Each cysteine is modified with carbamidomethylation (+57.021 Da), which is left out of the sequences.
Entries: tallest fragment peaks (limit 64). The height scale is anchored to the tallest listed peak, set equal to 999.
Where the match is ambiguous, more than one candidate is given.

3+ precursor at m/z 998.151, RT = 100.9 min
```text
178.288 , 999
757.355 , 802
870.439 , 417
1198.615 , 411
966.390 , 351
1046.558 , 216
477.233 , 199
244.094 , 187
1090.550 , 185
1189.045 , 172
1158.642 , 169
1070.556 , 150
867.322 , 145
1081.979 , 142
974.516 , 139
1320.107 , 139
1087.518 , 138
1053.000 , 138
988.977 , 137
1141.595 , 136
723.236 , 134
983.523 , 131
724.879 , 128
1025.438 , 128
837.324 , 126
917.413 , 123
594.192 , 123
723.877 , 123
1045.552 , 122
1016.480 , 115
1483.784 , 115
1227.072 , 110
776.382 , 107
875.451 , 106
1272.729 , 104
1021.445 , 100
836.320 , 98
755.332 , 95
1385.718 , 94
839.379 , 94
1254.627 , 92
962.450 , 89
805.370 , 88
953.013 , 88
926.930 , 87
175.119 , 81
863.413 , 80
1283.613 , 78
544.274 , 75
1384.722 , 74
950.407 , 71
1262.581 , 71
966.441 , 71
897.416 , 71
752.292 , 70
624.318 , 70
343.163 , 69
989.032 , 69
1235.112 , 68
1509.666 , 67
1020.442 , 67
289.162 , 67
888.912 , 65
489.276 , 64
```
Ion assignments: 757.355: y6; 870.439: y7; 1198.615: y11; 966.390: b8; 244.094: b2; 1070.556: y9; 867.322: b7; 1141.595: y10; 983.523: y8; 1483.784: y14; 1385.718: y13 isotope; 1384.722: y13; 752.292: b6; 624.318: internal PFLEH; 343.163: b3; 1509.666: b13
Peptide candidates: {"DQVDYMDVSTQQVVSVGASLIPFLEHD": "confident, 99%"}
PTMs: none; Chemical formula: C131H202N32O46S; Calculated mass: 2991.4172 Da; Bonds covered: 13 of 26; From protein: DNA-directed RNA polymerase subunit beta (rpoB, P0A8V4); Precursor neutral mass: 2991.431 Da; Order not shown by the fragments: D1-Q2, D4-M6, S9-V13, S15-V16, P22-D27

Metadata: Sample source (organism): Escherichia coli. Conditions of this sample: fraction: peptide SEC fraction 7. Digested with trypsin. The mass spectrometer used was Orbitrap Fusion Lumos, with HCD as the fragmentation method.